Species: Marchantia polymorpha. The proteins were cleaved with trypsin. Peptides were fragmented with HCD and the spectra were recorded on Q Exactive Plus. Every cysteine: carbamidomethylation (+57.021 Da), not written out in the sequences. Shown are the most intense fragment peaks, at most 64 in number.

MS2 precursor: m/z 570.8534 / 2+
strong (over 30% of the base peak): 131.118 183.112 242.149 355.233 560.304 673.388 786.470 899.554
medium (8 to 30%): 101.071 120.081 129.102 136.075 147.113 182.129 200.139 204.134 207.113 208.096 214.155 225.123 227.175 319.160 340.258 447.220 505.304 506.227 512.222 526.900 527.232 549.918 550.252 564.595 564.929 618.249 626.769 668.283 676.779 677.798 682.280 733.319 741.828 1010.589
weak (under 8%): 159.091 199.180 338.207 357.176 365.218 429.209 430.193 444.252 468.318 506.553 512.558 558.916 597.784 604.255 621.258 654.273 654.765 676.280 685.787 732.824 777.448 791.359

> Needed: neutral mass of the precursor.
M = (m/z − 1.00728) × 2 = 1139.692 Da.

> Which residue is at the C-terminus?
Residue: lysine (K).

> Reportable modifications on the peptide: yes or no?
No, nothing to report.

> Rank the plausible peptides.
LQLLLLQDGK (near certain)

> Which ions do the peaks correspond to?
147.113 y1
204.134 y2
319.160 y3
447.220 y4
560.304 y5
673.388 y6
786.470 y7
899.554 y8
242.149 b2
355.233 b3
468.318 b4
129.102 y1-H2O
429.209 y4-H2O
430.193 y4-NH3
1010.589 y9-NH3
505.304 y9-H2O 2+
225.123 b2-NH3
338.207 b3-NH3
214.155 a2
199.180 internal LL-CO
227.175 internal LL
340.258 internal LLL
357.176 internal LQD
101.071 Imm-Q

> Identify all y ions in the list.
y1, y2, y3, y4, y5, y6, y7 and y8.

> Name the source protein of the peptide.
N-alpha-acetyltransferase 35, NatC auxiliary subunit (Mp_1g03680, A0AAF6AL66), residues 388 to 397; the same sequence is also encoded elsewhere (other genes: 1).

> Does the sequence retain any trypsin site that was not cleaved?
None.